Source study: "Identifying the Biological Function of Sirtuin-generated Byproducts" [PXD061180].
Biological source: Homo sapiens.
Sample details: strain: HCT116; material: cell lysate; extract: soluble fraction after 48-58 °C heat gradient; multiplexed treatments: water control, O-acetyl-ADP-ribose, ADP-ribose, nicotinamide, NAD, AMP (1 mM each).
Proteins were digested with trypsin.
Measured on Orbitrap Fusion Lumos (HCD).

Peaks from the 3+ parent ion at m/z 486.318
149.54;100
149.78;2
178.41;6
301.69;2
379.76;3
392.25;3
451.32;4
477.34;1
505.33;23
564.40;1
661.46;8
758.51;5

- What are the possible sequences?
  1. (+304.21)-LSPPLPPK(+304.21) | 0.85

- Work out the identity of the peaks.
  y4 2+ at 379.76, y1 at 451.32, a2 at 477.34, b2 at 505.33, y4 at 758.51

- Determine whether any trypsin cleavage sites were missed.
  Zero.